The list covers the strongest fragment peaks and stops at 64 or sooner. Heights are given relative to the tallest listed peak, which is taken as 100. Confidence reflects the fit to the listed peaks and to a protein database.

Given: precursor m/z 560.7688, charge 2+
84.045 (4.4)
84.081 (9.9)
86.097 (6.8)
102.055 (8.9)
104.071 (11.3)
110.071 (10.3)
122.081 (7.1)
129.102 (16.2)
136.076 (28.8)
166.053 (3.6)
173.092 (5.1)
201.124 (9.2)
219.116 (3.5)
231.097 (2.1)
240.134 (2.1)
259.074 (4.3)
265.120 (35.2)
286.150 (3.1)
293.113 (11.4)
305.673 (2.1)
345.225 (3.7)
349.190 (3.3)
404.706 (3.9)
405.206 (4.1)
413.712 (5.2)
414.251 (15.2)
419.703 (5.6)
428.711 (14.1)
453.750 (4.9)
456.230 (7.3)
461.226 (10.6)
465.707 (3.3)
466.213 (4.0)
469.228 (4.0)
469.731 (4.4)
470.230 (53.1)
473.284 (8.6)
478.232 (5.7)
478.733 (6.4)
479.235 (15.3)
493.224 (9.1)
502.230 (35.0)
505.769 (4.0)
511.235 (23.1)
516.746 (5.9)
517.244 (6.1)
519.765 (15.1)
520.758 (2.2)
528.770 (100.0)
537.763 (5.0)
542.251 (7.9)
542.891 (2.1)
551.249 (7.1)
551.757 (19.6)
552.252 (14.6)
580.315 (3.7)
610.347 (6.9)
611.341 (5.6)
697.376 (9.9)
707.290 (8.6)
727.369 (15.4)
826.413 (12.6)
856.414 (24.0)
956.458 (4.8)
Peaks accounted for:
| m/z | ion |
|---|---|
| 84.045 | imm E-H2O |
| 84.081 | imm K-NH3 |
| 102.055 | imm E |
| 201.124 | y2-CH4SO |
| 265.120 | y2 |
| 286.150 | b2 |
| 414.251 | b3 |
| 419.703 | b7-H2O++ |
| 428.711 | b7++ |
| 493.224 | b8-H2O++ |
| 502.230 | b8++ |
| 528.770 | precursor-CH4SO++ |
| 551.757 | precursor-H2O++ |
| 552.252 | precursor-NH3++ |
| 580.315 | b5-H2O |
| 707.290 | y6 |
| 727.369 | b6 |
| 856.414 | b7 |
Rank 1: REKPSEEM[+15.9949]V, 0.99
Molecular formula: C45H77N13O18S
Mass error: +0.0 ppm
Matched intensity: 47%
Bonds covered: 5 of 8
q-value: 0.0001
Organism: Homo sapiens
Order not fixed by the main ion series: R1-E2, P4-E6

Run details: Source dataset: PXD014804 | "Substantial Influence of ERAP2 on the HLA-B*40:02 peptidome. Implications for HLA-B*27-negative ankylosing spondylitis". The sample material stems from Homo sapiens. Experimental condition: strain: HMy2.C1R transfected with HLA-B*40:02; material: B lymphoblastoid cells; extract: HLA class I-bound peptides (W6/32 immunoaffinity, acid elution). The peptides were analyzed without enzymatic digestion. Acquisition details: instrument Q Exactive, fragmentation HCD.